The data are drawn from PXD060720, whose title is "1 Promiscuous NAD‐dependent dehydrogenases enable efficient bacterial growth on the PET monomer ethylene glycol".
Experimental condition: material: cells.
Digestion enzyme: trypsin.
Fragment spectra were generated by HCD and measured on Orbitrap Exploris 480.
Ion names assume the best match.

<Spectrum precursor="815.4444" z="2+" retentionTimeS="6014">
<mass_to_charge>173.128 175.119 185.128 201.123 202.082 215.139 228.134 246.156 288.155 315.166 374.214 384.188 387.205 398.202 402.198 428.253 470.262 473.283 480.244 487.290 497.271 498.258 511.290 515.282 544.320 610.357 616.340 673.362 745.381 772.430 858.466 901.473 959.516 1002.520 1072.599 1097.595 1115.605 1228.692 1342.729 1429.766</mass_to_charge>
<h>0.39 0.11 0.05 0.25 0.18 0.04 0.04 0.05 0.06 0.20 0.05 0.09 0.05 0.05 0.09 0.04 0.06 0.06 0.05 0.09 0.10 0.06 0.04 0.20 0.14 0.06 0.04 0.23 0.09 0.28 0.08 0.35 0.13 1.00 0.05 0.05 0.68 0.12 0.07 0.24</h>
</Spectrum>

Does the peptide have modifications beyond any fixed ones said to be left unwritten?
No, there is none to report.

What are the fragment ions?
175.119 = y1 +R; 246.156 = y2 +A; 473.283 = y4 +NL; 544.320 = y5 +A; 673.362 = y6 +E; 772.430 = y7 +V; 901.473 = y8 +E; 1002.520 = y9 +T; 1115.605 = y10 +L; 1228.692 = y11 +L; 1342.729 = y12 +N; 1429.766 = y13 +S; 201.123 = b2 +TV; 288.155 = b3 +S; 402.198 = b4 +N; 515.282 = b5 +L; 1097.595 = y10-H2O; 384.188 = b4-H2O; 497.271 = b5-H2O; 498.258 = b5-NH3; 610.357 = b6-H2O; 173.128 = a2; 487.290 = a5; 185.128 = internal LA; 202.082 = internal SN; 215.139 = internal LT; 228.134 = internal NL; 315.166 = internal SNL; 428.253 = internal SNLL

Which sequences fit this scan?
TVSNLLTEVEANLAR [99%]

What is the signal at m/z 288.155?
Ion b3 is the peak at m/z 288.155: the first 3 residues (TVS), charge 1+.

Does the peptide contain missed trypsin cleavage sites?
Missed sites: 0.